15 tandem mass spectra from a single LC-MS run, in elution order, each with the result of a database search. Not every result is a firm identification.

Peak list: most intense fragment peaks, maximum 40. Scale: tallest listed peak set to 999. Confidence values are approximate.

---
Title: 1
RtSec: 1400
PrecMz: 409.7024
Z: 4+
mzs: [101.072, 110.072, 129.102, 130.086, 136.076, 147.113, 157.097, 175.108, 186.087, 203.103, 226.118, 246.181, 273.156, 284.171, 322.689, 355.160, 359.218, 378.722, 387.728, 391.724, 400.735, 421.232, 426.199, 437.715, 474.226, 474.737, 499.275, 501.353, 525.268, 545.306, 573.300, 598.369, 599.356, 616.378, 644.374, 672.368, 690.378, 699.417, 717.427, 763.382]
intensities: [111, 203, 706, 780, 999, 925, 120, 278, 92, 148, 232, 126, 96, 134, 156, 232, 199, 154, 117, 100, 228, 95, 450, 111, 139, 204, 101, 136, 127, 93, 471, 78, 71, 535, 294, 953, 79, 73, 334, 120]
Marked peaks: 136.076: Imm-Y | 147.113: y1 | 130.086: y1-NH3 | 129.102: y1-H2O | 426.199: b4 | 226.118: b2 | 355.160: b3 | 474.737: y8++ | 110.072: Imm-H | 284.171: y2 | 525.268: b5 | 763.382: y6 | 437.715: y7-NH3++ | 101.072: Imm-Q | 421.232: y3 | 186.087: internal-GQ
Interpretation: PQEAVYGQNDIHHK - confident, 99%
Modified residues: none | Theoretical neutral mass: 1634.7801 Da | Precursor neutral mass: 1634.780 Da | Order not fixed by the main ion series: P1-Q2, G7-Q8, N9-I11

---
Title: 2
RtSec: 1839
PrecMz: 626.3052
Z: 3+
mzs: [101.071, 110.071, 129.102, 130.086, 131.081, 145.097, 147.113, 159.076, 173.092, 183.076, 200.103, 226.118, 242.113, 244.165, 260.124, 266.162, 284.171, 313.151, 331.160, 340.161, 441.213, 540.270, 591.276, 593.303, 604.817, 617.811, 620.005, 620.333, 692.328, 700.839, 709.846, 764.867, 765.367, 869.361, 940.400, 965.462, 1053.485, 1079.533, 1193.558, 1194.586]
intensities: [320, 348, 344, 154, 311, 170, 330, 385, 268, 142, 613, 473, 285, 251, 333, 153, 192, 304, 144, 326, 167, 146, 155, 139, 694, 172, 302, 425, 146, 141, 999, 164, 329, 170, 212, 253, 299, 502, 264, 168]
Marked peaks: 709.846: y12++ | 200.103: internal-AQ | 1079.533: y9 | 226.118: internal-QP | 159.076: b2 | 110.071: Imm-H | 129.102: y1-H2O | 260.124: b3 | 147.113: y1 | 765.367: y13-NH3++ | 340.161: internal-PQN | 101.071: Imm-Q | 131.081: a2 | 313.151: b4-H2O | 242.113: b3-H2O | 173.092: internal-AT | 1193.558: y10 | 965.462: y8-NH3 | 284.171: y2 | 145.097: internal-AT-CO | 441.213: b5-H2O | 764.867: y13-H2O++ | 130.086: y1-NH3 | 266.162: y2-H2O | 540.270: y9++ | 331.160: b4 | 700.839: y12-H2O++
Interpretation: SATAQPQNPDMTHTIHK - confident, 99%
Modified residues: none | Theoretical neutral mass: 1875.8897 Da | Precursor neutral mass: 1875.894 Da | Cleavage: one end was not made by the enzyme | Order not fixed by the main ion series: S1-A2, P6-Q7, P9-I15

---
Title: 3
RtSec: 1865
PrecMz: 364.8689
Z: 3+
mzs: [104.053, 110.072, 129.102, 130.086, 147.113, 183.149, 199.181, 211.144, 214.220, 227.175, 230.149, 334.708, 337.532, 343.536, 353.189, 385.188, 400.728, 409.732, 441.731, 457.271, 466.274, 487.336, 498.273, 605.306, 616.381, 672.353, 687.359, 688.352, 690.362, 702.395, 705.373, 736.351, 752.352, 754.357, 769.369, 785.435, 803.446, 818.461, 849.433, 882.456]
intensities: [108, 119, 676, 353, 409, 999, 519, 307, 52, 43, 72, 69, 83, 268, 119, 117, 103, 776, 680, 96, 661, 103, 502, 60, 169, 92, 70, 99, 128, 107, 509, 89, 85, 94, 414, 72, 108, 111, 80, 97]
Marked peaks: 183.149: a2 | 409.732: y7-CH4SO++ | 441.731: y7++ | 129.102: y1-H2O | 466.274: y8-CH4SO++ | 199.181: internal-LI-CO | 705.373: y6-CH4SO | 498.273: y8++ | 769.369: y6 | 147.113: y1 | 130.086: y1-NH3 | 211.144: b2 | 343.536: parent-CH4SO+++ | 353.189: y6-CH4SO++ | 385.188: y6++ | 818.461: y7-CH4SO | 104.053: Imm-M | 882.456: y7 | 334.708: b6++ | 227.175: internal-LI
Interpretation: PLISRTM(ox)MK - possible, 50% or PLISRTMM(ox)K - possible, 45%
Too few site-determining ions to place the modification firmly.
Precursor neutral mass: 1091.585 Da

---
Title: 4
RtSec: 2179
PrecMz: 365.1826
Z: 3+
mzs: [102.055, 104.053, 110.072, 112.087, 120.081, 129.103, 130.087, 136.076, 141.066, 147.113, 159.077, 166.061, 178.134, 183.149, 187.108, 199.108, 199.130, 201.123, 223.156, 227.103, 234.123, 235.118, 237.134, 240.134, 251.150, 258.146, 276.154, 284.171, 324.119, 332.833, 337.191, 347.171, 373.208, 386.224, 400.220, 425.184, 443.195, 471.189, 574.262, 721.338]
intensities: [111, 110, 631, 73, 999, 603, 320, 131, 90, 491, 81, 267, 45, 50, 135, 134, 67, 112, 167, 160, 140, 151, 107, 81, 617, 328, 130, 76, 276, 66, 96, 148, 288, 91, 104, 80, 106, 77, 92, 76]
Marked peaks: 120.081: Imm-F | 110.072: Imm-H | 251.150: b2 | 129.103: y1-H2O | 147.113: y1 | 258.146: y2-H2O | 130.087: y1-NH3 | 373.208: y3 | 324.119: internal-PED(-h2o) | 223.156: a2 | 227.103: internal-PE | 235.118: internal-HP | 187.108: y3++ | 199.108: internal-PE-CO | 276.154: y2 | 102.055: Imm-E | 574.262: b5 | 471.189: internal-PED(-h2o)F
Interpretation: LHPED(-h2o)FPEK - likely, 65% or LHPE(-h2o)DFPEK - unlikely, 25%
Too few site-determining ions to place the modification firmly.
Precursor neutral mass: 1092.526 Da

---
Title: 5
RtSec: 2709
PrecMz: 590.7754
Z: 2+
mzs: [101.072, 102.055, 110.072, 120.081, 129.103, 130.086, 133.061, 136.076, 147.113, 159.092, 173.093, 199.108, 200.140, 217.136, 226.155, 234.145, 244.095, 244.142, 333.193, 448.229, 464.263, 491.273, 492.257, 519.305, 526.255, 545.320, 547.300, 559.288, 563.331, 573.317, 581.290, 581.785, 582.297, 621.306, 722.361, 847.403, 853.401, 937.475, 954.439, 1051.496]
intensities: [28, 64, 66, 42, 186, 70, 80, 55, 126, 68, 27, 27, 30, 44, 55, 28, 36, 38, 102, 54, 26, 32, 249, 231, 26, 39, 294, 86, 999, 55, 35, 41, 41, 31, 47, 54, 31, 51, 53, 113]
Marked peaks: 129.103: y1-H2O | 147.113: y1 | 1051.496: y9 | 130.086: y1-NH3 | 102.055: a1 | 234.145: y2 | 526.255: y9++
Interpretation: EEAEM(ox)ILDSK - likely, 65%
Precursor neutral mass: 1179.536 Da

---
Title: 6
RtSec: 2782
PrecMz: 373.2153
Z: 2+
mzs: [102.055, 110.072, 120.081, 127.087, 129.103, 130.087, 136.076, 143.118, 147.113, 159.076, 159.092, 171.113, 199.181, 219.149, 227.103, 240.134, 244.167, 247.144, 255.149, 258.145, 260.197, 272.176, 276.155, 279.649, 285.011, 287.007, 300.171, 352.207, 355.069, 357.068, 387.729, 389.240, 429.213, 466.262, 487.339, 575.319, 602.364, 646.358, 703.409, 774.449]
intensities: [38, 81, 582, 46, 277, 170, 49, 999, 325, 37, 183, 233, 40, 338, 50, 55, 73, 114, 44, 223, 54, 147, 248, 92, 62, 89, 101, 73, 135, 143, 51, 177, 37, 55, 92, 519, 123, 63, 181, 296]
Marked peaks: 147.113: y1 | 129.103: y1-H2O | 130.087: y1-NH3 | 260.197: y2 | 429.213: b4
Interpretation: ATQQGLK - unlikely, 25% or AVTELGR - unlikely, 15%
The fragments do not clearly separate these candidates.
Precursor neutral mass: 744.416 Da

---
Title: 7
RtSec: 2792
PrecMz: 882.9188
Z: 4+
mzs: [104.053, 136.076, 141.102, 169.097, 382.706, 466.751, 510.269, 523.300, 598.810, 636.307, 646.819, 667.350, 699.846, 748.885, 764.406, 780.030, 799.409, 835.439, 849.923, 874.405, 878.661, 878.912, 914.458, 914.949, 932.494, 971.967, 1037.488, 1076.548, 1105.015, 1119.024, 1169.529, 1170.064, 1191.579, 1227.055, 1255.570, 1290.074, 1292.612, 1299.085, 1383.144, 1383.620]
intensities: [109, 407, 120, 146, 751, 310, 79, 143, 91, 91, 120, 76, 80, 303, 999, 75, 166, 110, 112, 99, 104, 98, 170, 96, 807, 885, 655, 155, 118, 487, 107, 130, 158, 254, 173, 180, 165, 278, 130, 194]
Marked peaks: 764.406: y8 | 971.967: b17++ | 932.494: y10 | 382.706: y8++ | 1037.488: b18++ | 1119.024: b19++ | 136.076: Imm-Y | 466.751: y10++ | 748.885: b13++ | 1299.085: b23++ | 1227.055: b21++ | 1290.074: b23-H2O++ | 1255.570: b22++ | 914.458: b16++ | 799.409: b14++ | 1292.612: y14 | 1191.579: y13 | 1076.548: y12 | 169.097: internal-PA | 523.300: y5 | 1383.144: b25++ | 646.819: y14++ | 141.102: internal-PA-CO | 849.923: b15++ | 835.439: y9 | 104.053: Imm-M | 1169.529: b20++ | 878.661: parent-NH3++++ | 878.912: parent-NH3++++ 13C | 598.810: b10++ | 510.269: y11++ | 667.350: y7 | 780.030: b20+++
Interpretation: RNRPETSLNQSNVTTEDMYTN(deam)GSPAPGSPAHAK - confident, 99%
Modified residues: deamidation on N21 | Theoretical neutral mass: 3527.6335 Da | Precursor neutral mass: 3527.646 Da | Order not fixed by the main ion series: R1-Q10, S11-V13, G27-S28, P29-K33

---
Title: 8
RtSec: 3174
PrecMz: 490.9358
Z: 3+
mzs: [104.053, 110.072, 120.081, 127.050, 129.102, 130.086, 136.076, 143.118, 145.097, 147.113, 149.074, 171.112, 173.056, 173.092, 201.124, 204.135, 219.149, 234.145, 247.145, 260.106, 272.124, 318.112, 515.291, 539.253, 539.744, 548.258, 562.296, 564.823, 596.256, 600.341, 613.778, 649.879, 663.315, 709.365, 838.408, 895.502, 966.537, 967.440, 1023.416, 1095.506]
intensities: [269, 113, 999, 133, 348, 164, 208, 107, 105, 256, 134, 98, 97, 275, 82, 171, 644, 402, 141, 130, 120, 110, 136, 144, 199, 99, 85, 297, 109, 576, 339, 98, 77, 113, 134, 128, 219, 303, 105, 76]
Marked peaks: 600.341: y11++ | 234.145: y2 | 129.102: y1-H2O | 564.823: y10++ | 147.113: y1 | 130.086: y1-NH3 | 515.291: y9++ | 272.124: b3 | 649.879: y12++ | 173.056: b2
Interpretation: GDVAVIRINSPN(deam)SK - likely, 75% or GDVAVIRIN(deam)SPNSK - unlikely, 15%
Too few site-determining ions to place the modification firmly.
Precursor neutral mass: 1469.786 Da

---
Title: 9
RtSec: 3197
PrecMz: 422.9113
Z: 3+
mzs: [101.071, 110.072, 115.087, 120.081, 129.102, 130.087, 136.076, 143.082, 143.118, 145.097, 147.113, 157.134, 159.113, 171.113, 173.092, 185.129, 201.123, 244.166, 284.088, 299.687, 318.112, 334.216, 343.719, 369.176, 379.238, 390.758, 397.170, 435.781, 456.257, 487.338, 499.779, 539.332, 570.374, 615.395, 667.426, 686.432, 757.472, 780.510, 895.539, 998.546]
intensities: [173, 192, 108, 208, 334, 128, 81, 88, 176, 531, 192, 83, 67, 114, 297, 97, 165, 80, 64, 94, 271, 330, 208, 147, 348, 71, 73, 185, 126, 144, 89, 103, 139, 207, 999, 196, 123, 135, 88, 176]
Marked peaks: 379.238: y7++ | 129.102: y1-H2O | 343.719: y6++ | 615.395: y5 | 686.432: y6 | 147.113: y1 | 435.781: y8++ | 101.071: Imm-Q | 369.176: a4 | 487.338: y4 | 130.087: y1-NH3 | 757.472: y7 | 299.687: y5-NH3++ | 397.170: b4 | 284.088: b3
Interpretation: EGD(-h2o)LLAAQARLK - likely, 65% or E(-h2o)GDLLAAQARLK - unlikely, 20%
Too few site-determining ions to place the modification firmly.
Precursor neutral mass: 1265.712 Da

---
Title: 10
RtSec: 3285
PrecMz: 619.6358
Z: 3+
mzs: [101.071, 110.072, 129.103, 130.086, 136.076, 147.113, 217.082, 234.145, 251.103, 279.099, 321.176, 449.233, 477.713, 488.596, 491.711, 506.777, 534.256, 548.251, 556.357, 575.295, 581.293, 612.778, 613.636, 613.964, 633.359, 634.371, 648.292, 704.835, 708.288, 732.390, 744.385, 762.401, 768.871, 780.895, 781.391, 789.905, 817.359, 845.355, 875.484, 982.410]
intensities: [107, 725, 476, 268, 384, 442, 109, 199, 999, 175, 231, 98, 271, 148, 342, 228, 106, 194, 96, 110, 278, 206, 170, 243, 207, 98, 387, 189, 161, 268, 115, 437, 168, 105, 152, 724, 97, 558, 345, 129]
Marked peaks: 251.103: a2 | 110.072: Imm-H | 789.905: y14++ | 845.355: b7 | 129.103: y1-H2O | 147.113: y1 | 762.401: y7 | 648.292: b11++ | 136.076: Imm-Y | 875.484: y8 | 491.711: b8++ | 581.293: y15+++ | 130.086: y1-NH3 | 732.390: y13++ | 613.964: parent-NH3+++ | 321.176: y3 | 506.777: y9++ | 633.359: y6 | 612.778: b10++ | 234.145: y2 | 548.251: b9++ | 704.835: b12++ | 279.099: b2 | 613.636: parent-H2O+++ | 768.871: b13++ | 708.288: b6 | 781.391: y14-NH3++ | 488.596: y13+++ | 982.410: b8 | 744.385: y7-H2O | 101.071: Imm-Q | 780.895: y14-H2O++ | 449.233: y4 | 817.359: a7
Interpretation: DYDSARHHLEALQSSK - confident, 98%
Modified residues: none | Theoretical neutral mass: 1855.8813 Da | Precursor neutral mass: 1855.886 Da | Cleavage: one end was not made by the enzyme | Order not fixed by the main ion series: S4-R6

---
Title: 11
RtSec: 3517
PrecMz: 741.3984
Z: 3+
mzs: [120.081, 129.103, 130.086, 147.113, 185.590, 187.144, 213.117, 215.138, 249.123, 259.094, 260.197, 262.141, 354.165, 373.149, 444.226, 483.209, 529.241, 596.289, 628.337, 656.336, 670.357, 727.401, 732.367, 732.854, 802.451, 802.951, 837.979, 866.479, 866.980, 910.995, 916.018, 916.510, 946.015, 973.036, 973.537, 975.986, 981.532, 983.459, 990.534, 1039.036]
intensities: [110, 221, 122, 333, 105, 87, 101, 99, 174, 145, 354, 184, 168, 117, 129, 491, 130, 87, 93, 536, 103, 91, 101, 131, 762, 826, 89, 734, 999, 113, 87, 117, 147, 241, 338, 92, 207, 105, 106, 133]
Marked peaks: 866.980: y17++ 13C | 802.951: y15++ 13C | 802.451: y15++ | 866.479: y17++ | 973.537: y20++ 13C | 147.113: y1 | 973.036: y20++ | 129.103: y1-H2O | 249.123: a2 | 529.241: b6-H2O | 130.086: y1-NH3 | 373.149: b4-H2O | 120.081: Imm-F | 916.018: y18++
Interpretation: EFGGVGAPPSPGVARREIEAPK isolated at M+1 - probable, 90%
Modified residues: none | Theoretical neutral mass: 2220.1651 Da | Precursor neutral mass: 2221.173 Da (M+1 peak) | Order not fixed by the main ion series: E1-F2, G6-A7, P8-P21

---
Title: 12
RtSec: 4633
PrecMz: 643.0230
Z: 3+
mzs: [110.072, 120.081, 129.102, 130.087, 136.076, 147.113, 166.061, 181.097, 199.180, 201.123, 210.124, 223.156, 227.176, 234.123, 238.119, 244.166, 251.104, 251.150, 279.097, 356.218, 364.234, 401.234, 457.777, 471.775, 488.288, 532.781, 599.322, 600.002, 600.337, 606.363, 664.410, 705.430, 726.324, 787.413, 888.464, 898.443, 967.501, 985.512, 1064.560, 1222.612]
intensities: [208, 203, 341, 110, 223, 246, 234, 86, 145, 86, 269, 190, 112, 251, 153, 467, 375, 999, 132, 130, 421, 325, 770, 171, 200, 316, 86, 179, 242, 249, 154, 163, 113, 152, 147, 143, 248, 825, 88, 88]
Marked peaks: no ion series assigned
Interpretation: unidentified
Precursor neutral mass: 1926.047 Da

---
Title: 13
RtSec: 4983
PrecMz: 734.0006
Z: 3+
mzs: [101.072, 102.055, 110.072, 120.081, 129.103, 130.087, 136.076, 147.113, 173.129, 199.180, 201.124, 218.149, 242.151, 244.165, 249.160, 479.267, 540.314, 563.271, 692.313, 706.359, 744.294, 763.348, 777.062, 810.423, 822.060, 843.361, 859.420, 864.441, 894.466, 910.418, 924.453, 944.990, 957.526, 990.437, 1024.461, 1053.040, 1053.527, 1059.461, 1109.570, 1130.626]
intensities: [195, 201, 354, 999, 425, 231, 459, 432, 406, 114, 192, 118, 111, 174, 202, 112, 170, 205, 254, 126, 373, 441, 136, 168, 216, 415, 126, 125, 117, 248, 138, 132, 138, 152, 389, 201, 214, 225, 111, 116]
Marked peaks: 120.081: Imm-F | 136.076: Imm-Y | 763.348: y7 | 147.113: y1 | 129.103: y1-H2O | 843.361: b7 | 1024.461: y9 | 744.294: b6 | 110.072: Imm-H | 692.313: y6 | 910.418: y8 | 130.087: y1-NH3 | 1059.461: b9-H2O | 563.271: y5 | 102.055: Imm-E | 101.072: Imm-Q | 201.124: y2-NH3 | 990.437: b8 | 218.149: y2
Interpretation: N(deam)HYQAEVFSVNFAESEEAK - probable, 90%
Modified residues: deamidation on N1 | Theoretical neutral mass: 2198.9756 Da | Precursor neutral mass: 2198.980 Da | Order not fixed by the main ion series: N1-E6, S9-V10, S15-E17

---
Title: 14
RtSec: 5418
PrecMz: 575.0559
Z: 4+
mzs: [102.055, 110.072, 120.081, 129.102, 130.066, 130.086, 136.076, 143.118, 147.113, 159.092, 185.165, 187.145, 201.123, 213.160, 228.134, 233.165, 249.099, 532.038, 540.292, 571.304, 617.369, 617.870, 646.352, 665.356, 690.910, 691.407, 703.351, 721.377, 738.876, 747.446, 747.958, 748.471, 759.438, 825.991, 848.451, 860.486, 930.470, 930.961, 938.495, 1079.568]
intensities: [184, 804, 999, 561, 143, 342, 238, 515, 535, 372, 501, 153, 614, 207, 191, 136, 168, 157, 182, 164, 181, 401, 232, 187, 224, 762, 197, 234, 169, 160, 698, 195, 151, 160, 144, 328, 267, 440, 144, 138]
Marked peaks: 120.081: Imm-F | 110.072: Imm-H | 129.102: y1-H2O | 147.113: y1 | 185.165: a2 | 130.086: y1-NH3 | 860.486: y7 | 646.352: y5 | 213.160: b2 | 228.134: internal-GGL | 102.055: Imm-E | 738.876: y13++ | 759.438: y6
Interpretation: VLIMHGGLFSED(-h2o)GVTLDDIRK - unlikely, 25% or VLIMHGGLFSE(-h2o)DGVTLDDIRK - unlikely, 5% or VLIMHGGLFS(-h2o)EDGVTLDDIRK - unlikely, 5%
Too few site-determining ions to place the modification firmly.
Precursor neutral mass: 2296.194 Da

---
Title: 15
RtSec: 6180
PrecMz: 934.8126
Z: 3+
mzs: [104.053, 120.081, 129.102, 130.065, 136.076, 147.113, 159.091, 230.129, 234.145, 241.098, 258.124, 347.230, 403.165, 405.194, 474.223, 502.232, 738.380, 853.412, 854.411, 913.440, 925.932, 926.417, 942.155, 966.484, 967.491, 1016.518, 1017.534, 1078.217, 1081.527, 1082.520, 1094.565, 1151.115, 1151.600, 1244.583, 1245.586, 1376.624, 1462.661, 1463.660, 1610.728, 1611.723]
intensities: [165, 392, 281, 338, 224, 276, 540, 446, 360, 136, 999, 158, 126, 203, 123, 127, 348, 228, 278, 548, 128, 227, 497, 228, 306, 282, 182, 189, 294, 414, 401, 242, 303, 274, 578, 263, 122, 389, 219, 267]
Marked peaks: 159.091: Imm-W | 1094.565: y19++ | 120.081: Imm-F | 1016.518: y17++ | 129.102: y1-H2O | 147.113: y1 | 1151.115: y20++ | 1017.534: y8 | 502.232: b5 | 403.165: b4
Interpretation: LGCEVLGVSVDSQFTHLAW(diox)INTPRK - unlikely, 35%
Precursor neutral mass: 2801.416 Da

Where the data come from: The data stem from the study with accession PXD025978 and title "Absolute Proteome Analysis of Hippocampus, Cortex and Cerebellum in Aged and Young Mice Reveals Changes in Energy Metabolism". The origin of the sample is Mus musculus. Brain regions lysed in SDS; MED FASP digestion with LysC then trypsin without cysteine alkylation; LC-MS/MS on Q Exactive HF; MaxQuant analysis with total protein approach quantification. Sample details: strain: C57BL/10J; extract: SDS lysate, MED FASP LysC and trypsin digest. The protease used was trypsin. Instrument: Q Exactive HF (fragmentation by HCD).